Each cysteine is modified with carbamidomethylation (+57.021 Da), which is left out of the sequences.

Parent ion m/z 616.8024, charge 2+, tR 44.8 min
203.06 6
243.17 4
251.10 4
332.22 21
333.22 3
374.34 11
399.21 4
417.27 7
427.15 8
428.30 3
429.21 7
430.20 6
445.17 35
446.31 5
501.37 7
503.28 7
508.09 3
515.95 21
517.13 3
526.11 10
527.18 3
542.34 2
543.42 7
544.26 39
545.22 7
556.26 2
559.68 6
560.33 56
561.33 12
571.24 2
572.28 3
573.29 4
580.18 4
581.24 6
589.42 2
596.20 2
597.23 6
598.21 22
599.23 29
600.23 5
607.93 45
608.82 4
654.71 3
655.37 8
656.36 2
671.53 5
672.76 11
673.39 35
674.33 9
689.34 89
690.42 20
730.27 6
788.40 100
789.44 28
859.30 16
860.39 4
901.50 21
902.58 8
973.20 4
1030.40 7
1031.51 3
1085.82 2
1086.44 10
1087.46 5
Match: SDEIVEGENLK (confidence 99%)
Chemical formula: C51H85N13O22
Monoisotopic mass: 1231.5932 Da
Error: -2.4 ppm
Explained intensity: 80%
Bond coverage: 9 of 10
Precursor neutral mass: 1231.590 Da
Order taken from the database: N9-L10
Peaks accounted for:
- 374.34: y3
- 503.28: y4
- 560.33: y5
- 689.34: y6
- 788.40: y7
- 901.50: y8
- 515.95: y9++
- 573.29: y10++
- 203.06: b2
- 332.22: b3
- 445.17: b4
- 544.26: b5
- 673.39: b6
- 730.27: b7
- 859.30: b8
- 1086.44: b10
- 243.17: y2-NH3
- 542.34: y5-H2O
- 427.15: b4-H2O
- 526.11: b5-H2O
- 655.37: b6-H2O
- 417.27: a4
- 607.93: prec-H2O++
- 428.30: b4-H2O iso1
- 446.31: b4 iso1
- 527.18: b5-H2O iso1
- 545.22: b5 iso1
- 561.33: y5 iso1
- 656.36: b6-H2O iso1
- 674.33: b6 iso1
- 690.42: y6 iso1
- 789.44: y7 iso1
- 860.39: b8 iso1
- 902.58: y8 iso1
- 1087.46: b10 iso1

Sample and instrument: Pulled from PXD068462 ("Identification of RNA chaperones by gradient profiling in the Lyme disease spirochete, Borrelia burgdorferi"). Sample: Borreliella burgdorferi. Cell lysate separated on 10-40% glycerol gradient into 20 fractions; filter-aided SDS/urea digestion with trypsin, C18 desalting; nanoAcquity BEH C18 nanoLC, LTQ Orbitrap Velos, top-10 data-dependent CID, label-free. Peptides were produced with trypsin as the protease. MS/MS on LTQ Orbitrap Velos, fragmentation by CID. Expect fragment mass errors of up to 0.5 m/z.